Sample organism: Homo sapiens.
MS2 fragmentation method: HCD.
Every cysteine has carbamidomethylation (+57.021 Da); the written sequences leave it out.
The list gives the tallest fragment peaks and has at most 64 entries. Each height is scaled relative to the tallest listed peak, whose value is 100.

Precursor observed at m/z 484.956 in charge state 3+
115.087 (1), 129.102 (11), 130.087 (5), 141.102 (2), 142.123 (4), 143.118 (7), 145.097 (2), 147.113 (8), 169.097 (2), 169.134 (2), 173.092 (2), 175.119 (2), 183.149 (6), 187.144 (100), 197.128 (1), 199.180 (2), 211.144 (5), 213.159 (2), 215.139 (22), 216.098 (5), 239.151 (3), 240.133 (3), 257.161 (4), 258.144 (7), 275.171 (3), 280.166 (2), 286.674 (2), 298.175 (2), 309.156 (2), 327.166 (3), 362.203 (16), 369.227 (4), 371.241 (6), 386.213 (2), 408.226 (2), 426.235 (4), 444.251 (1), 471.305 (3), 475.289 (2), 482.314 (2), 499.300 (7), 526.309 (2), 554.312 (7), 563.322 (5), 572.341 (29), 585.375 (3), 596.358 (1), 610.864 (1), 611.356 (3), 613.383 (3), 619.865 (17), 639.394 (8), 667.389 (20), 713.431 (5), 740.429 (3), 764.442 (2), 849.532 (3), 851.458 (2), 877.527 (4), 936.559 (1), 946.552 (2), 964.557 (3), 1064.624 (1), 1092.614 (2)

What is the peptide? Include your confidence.
TLLTRQPAPLSQK, high

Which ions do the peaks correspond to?
y1 147.113; y2 275.171; y3 362.203; y4 475.289; y5 572.341; y5^2 286.674; y7 740.429; y10^2 563.322; y11^2 619.865; b2 215.139; b5 585.375; b6 713.431; y1-H2O 129.102; y1-NH3 130.087; y2-H2O 257.161; y2-NH3 258.144; y3-NH3^2 173.092; y8-NH3 851.458; y8-NH3^2 426.235; y10-H2O^2 554.312; y11-H2O^2 610.864; y11-NH3^2 611.356; b2-H2O 197.128; a2 187.144; internal PA-CO 141.102; internal PA 169.097; internal PL-CO 183.149; internal PL 211.144; internal SQ 216.098; internal PLS-H2O 280.166; internal PLS 298.175; internal LTR 371.241; internal TRQ 386.213; internal LTRQ 499.300